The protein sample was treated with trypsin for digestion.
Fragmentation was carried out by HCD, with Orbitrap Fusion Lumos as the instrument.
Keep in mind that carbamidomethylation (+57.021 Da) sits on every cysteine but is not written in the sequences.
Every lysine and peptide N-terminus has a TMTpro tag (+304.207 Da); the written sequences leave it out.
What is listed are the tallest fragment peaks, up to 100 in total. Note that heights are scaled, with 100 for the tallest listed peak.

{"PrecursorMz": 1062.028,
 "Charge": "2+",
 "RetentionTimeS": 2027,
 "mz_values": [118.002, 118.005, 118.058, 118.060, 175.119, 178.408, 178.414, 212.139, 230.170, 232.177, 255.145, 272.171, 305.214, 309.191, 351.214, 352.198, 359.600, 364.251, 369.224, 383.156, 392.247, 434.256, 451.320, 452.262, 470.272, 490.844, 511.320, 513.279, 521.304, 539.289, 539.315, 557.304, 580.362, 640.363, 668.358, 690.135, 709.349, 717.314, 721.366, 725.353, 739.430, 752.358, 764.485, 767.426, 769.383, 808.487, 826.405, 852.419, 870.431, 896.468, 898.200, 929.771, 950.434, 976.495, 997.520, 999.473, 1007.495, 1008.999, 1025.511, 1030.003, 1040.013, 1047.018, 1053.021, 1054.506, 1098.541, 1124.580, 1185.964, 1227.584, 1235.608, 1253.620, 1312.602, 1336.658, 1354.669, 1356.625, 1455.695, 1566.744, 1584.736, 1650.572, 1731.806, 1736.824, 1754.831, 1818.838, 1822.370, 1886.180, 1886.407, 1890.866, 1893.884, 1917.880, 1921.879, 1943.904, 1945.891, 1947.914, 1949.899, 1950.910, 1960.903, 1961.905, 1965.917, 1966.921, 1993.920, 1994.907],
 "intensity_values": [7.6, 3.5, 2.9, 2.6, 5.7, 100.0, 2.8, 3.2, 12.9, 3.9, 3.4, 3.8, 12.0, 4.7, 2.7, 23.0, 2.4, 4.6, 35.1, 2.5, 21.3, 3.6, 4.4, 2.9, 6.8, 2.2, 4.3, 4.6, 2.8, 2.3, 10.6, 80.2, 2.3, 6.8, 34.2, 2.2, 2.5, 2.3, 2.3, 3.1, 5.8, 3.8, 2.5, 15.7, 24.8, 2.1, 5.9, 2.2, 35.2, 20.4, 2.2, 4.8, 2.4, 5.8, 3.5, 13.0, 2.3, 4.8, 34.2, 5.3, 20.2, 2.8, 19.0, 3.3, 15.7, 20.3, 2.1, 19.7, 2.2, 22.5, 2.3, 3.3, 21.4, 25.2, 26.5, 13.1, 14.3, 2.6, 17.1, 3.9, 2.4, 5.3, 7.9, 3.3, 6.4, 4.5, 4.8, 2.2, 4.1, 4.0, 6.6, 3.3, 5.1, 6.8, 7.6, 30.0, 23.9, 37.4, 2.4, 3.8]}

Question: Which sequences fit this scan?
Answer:
#1 SFEVEEVETPN[Deamidated]STPPR (prob. 0.99)

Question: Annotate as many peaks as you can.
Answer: 175.119 is y1 | 255.145 is y2-NH3 | 272.171 is y2 | 305.214 is intact tag | 351.214 is y3-H2O | 352.198 is y3-NH3 | 364.251 is a1 | 369.224 is y3 | 392.247 is b1 | 452.262 is y4-H2O | 470.272 is y4 | 511.320 is a2 | 521.304 is b2-H2O | 539.289 is y5-H2O | 539.315 is b2 | 557.304 is y5 | 640.363 is a3 | 668.358 is b3 | 739.430 is a4 | 752.358 is y7-NH3 | 767.426 is b4 | 769.383 is y7 | 852.419 is y8-H2O | 870.431 is y8 | 896.468 is b5 | 997.520 is a6 | 999.473 is y9 | 1007.495 is b6-H2O | 1025.511 is b6 | 1053.021 is precursor-H2O 2+ | 1098.541 is y10 | 1124.580 is b7 | 1227.584 is y11 | 1235.608 is b8-H2O | 1253.620 is b8 | 1336.658 is b9-H2O | 1354.669 is b9 | 1356.625 is y12 | 1455.695 is y13 | 1566.744 is b11 | 1584.736 is y14 | 1731.806 is y15 | 1736.824 is b13-H2O | 1754.831 is b13

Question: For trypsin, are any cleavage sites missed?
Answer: The peptide contains none.

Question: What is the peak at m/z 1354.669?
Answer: Peak m/z 1354.669 -> b9: the first 9 residues (SFEVEEVET), charge 1+.

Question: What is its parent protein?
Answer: Septin-9 (SEPTIN9, Q9UHD8), residues 30 to 45.

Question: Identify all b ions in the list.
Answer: b1, b2, b3, b4, b5, b6, b7, b8, b9, b11 and b13.